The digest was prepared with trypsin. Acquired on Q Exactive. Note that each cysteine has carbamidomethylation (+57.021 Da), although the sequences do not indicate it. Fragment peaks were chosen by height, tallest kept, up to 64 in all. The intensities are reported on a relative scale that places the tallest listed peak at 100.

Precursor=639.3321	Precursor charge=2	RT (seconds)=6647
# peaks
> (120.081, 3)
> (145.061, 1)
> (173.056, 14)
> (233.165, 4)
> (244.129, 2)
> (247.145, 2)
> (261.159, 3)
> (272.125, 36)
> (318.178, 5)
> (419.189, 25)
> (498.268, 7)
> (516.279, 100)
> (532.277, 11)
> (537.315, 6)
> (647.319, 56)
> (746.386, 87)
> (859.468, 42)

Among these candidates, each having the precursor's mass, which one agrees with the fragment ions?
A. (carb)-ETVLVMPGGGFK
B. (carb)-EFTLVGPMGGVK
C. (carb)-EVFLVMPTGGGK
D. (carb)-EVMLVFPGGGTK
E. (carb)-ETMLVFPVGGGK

The answer is C, (carb)-EVFLVMPTGGGK. Tally of matched b and y ions: 1 for A, 1 for B, 10 for C, 3 for D and 3 for E.

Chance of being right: 90%
Ions assigned:
ion	m/z
y3	261.16
y4	318.18
y6	516.28
y7	647.32
y8	746.39
y9	859.47
b1	173.06
b2	272.13
b3	419.19
b4	532.28
y6-H2O	498.27
a1	145.06
a2	244.13
int(VF)	247.15
Imm-F	120.08